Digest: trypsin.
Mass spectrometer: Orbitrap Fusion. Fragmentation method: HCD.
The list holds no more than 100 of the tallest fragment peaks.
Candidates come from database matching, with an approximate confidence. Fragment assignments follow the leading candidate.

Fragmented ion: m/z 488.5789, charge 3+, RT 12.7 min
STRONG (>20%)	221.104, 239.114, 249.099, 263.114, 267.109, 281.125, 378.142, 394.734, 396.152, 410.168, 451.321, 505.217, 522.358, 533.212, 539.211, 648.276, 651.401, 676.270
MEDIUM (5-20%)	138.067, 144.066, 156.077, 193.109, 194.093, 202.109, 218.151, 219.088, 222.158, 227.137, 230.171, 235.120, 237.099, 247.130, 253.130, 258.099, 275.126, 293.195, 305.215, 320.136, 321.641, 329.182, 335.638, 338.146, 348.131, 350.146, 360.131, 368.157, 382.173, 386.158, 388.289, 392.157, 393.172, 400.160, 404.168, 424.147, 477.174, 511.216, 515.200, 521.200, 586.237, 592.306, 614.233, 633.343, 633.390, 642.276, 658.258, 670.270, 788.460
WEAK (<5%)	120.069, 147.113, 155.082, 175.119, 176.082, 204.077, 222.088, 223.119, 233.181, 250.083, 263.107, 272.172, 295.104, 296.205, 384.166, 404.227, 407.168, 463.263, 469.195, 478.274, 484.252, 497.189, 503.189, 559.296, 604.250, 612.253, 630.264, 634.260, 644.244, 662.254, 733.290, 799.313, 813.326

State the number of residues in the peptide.
The peptide has 9 residues.

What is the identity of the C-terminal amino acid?
Lysine, K.

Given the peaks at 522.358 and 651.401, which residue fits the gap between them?
They sit 129.043 apart, and that matches glutamate (E) (residue mass 129.043).

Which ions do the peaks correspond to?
{"y1": 451.321, "y2": 522.358, "y3": 651.401, "y4": 788.460, "y4^2": 394.734, "y5^2": 463.263, "y7^2": 592.306, "b1": 144.066, "b2": 281.125, "b3": 410.168, "b4": 539.211, "b5": 676.270, "b6": 813.326, "b6^2": 407.168, "y3-H2O": 633.390, "b2-H2O": 263.114, "b3-H2O": 392.157, "b4-H2O": 521.200, "b5-H2O": 658.258, "a2": 253.130, "a3": 382.173, "a4": 511.216, "a5": 648.276, "internal-HE-CO": 239.114, "internal-HH-CO": 247.130, "internal-HE-H2O": 249.099, "internal-HE": 267.109, "internal-HH": 275.126, "internal-HEA-H2O": 320.136, "internal-HEA": 338.146, "internal-HEE-H2O": 378.142, "internal-EHH-H2O": 386.158, "internal-HEE": 396.152, "internal-EHH": 404.168, "internal-HEEH": 533.212, "whole tag": 305.215}

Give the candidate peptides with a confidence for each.
- [+42.0106]-THEEHHEAK[+304.2071] (99%)

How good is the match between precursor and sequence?
The computed m/z is 488.5781; the error is therefore +1.6 ppm.

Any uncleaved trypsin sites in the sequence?
None.

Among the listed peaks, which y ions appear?
y1, y2, y3, y4, y5 and y7.

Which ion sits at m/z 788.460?
What appears at m/z 788.460 is y4, namely the last 4 residues (HEAK), charge 1+.